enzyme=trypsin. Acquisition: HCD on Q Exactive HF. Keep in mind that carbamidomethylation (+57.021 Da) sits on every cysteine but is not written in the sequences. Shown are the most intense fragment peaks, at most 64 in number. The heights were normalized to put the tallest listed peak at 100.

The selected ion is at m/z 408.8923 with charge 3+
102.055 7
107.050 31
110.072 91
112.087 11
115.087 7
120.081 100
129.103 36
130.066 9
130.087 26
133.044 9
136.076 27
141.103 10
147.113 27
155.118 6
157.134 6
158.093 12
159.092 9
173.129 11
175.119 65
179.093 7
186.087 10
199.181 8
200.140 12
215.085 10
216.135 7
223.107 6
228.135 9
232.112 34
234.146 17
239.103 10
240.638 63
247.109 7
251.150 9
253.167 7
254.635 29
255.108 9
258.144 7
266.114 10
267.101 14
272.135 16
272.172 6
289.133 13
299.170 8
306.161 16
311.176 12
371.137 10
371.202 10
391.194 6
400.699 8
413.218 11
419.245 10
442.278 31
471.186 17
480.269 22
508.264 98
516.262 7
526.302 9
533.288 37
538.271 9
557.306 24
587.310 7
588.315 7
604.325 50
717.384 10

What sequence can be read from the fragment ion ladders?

Given a precursor m/z of 408.8923 and a charge of 3+, the neutral mass equals 1223.655 Da.

With water plus a proton (19.018) as the starting point, the y ladder from the C-terminus reads:
y1 175.119: +156.101 = R
y2 306.161: +131.042 = M
y3 419.245: +113.084 = L/I
y4 533.288: +114.043 = N
y5 604.325: +71.037 = A
From: last y ion; to: whole peptide (MH+); difference: 620.34 = a stretch of undetermined residues

b ions, from the N-terminus, starting at a proton (1.007):
b2 272.135: +271.128 = possibly D + R (order not shown)
b3 371.202: +99.067 = V
b4 508.264: +137.062 = H

The complement of y 604.325 lies 113.08 from b 508.264: L/I

Partial sequence: [gap 271.128]VHLANLMR. L stands for leucine or isoleucine, which have the same mass.

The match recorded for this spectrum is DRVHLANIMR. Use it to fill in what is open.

Gap 271.128 -> DR (271.128)
Whole peptide: calculated 1223.656 Da, measured 1223.655.

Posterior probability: 0.99
Identified fragments:
y1: 175.119
y2: 306.161
y3: 419.245
y4: 533.288
y5: 604.325
b2: 272.135
b3: 371.202
b4: 508.264
b4 2+: 254.635
b5 2+: 311.176
y1-NH3: 158.093
y2-NH3: 289.133
y4-NH3: 516.262
b2-NH3: 255.108
a4: 480.269
LAN internal: 299.170
immonium H: 110.072
immonium R-NH3: 112.087